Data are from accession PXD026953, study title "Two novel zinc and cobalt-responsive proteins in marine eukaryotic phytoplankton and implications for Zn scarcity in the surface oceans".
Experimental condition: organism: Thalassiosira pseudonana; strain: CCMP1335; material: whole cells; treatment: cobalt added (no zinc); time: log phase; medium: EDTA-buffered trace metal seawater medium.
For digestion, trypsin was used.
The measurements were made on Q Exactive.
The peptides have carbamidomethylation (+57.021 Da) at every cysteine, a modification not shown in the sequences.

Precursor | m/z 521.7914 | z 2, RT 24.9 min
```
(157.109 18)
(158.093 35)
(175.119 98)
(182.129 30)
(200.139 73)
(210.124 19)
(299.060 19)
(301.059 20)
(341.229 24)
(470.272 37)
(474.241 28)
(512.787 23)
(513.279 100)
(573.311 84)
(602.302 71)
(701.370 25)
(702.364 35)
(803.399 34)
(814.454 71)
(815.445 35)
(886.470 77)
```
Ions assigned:
157.11 y1-H2O+
158.09 y1-NH3+
175.12 y1+
341.23 b3+
470.27 b4+
512.79 parent-H2O++
513.28 parent-NH3++
573.31 y5+
815.45 y7+
886.47 y8+
ID: RAIELNNGR, probability 0.99
Chemical formula: C42H75N17O14; Theoretical neutral mass: 1041.5679 Da; Error: +0.3 ppm; Explained intensity: 55%; Bonds covered: 5 of 8; Precursor neutral mass: 1041.568 Da; Residues whose order the peaks leave open: L5-G8